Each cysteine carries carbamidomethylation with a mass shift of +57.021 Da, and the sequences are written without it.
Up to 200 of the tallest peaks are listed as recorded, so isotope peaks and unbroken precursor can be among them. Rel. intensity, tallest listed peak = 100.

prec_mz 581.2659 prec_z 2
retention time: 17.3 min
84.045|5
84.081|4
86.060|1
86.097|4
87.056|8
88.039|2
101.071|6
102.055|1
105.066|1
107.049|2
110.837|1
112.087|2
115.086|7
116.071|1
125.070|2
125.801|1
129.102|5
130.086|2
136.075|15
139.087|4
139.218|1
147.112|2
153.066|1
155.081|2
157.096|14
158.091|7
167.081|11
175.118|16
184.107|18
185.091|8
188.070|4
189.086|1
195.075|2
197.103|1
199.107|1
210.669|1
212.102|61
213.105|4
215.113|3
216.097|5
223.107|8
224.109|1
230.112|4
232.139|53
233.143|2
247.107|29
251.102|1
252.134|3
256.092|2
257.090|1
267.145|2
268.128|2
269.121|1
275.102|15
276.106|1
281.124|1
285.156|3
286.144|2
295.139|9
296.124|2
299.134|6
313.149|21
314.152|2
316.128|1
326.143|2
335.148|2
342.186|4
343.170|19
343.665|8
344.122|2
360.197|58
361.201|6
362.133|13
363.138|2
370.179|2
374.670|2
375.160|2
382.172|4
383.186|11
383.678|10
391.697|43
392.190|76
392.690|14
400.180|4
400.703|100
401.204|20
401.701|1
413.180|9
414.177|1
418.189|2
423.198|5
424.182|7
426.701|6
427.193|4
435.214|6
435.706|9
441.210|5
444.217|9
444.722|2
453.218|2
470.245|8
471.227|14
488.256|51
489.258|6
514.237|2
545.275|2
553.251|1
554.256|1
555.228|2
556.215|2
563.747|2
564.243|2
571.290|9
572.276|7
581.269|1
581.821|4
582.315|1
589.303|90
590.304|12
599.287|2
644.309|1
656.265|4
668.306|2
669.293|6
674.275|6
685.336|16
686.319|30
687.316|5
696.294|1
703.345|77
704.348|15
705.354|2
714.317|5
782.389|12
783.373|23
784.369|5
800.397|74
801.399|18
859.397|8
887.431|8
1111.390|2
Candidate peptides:
1. [-17.0265]-QYSPNTQQGR (99%)
Chemical formula: C48H72N16O18
Precursor mass error: -3.3 ppm
Matched intensity: 86%
Bond coverage: 8 of 9
Neutral mass: 1160.517 Da
Fragment matches: 400.703 y7^2, 589.303 y5, 703.345 y6, 392.190 y7-NH3^2, 800.397 y7, 212.102 int(PN), 360.197 y3, 232.139 y2, 488.256 y4, 391.697 y7-H2O^2, 686.319 y6-NH3, 247.107 a2, 783.373 y7-NH3, 313.149 int(PNT), 401.204 y7^2 M+1, 343.170 y3-NH3, 184.107 int(PN-CO), 801.399 y7 M+1, 685.336 y6-H2O, 175.118 y1, 136.075 imm Y, 704.348 y6 M+1, 275.102 b2, 471.227 y4-NH3, 392.690 y7-NH3^2 M+1, 157.096 int(SP-CO), 362.133 b3, 590.304 y5 M+1, 782.389 y7-H2O, 167.081 int(SP-H2O), 571.290 y5-H2O, 435.706 y8-NH3^2, 295.139 int(PNT-H2O), 444.217 y8^2, 887.431 y8, 87.056 imm N, 223.107 int(YS-CO), 470.245 y4-H2O, 185.091 int(SP), 343.665 y6-NH3^2, 158.091 y1-NH3, 572.276 y5-NH3, 299.134 int(SPN), 435.214 y8-H2O^2, 489.258 y4 M+1, 101.071 imm Q, 674.275 b6, 361.201 y3 M+1, 441.210 int(PNTQ), 84.045 a1, 216.097 int(NT), 342.186 y3-H2O, 656.265 b6-H2O, 230.112 int(TQ), 400.180 int(SPNT), 213.105 int(PN) M+1, 215.113 y2-NH3, 233.143 y2 M+1, 112.087 imm R-NH3, 314.152 int(PNT) M+1, 705.354 y6 M+2, 444.722 y8^2 M+1, 363.138 b3 M+1, 344.122 b3-H2O, 281.124 int(SPN-H2O), 224.109 int(YS-CO) M+1, 581.269 prec^2, 257.090 b2-H2O, 251.102 int(YS), 276.106 b2 M+1

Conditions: The sample comes from Homo sapiens. Sample conditions: material: urine; method: MStern blot, Q Exactive, 75 min gradient, DDA. Fragmentation technique: HCD.